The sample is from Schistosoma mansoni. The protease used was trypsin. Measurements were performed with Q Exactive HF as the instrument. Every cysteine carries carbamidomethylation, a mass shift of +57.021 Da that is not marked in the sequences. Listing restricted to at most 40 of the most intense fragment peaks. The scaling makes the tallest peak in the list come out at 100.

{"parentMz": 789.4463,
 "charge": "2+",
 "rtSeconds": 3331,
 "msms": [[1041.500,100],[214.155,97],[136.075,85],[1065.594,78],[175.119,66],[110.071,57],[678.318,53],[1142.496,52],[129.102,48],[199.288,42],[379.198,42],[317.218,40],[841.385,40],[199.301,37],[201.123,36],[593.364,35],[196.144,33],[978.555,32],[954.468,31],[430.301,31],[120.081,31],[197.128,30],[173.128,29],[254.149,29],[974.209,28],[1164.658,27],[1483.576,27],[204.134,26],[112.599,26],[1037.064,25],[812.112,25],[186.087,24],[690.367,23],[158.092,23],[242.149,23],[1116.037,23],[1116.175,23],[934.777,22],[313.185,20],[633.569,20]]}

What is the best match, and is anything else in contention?
* QIATVSSGQLYIIGK, 99%

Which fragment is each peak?
204.134 -> y2+ | 317.218 -> y3+ | 430.301 -> y4+ | 593.364 -> y5+ | 978.555 -> y9+ | 1065.594 -> y10+ | 1164.658 -> y11+ | 242.149 -> b2+ | 313.185 -> b3+ | 129.102 -> y1-H2O+ | 214.155 -> a2+ | 136.075 -> imm. Y

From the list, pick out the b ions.
b2 and b3.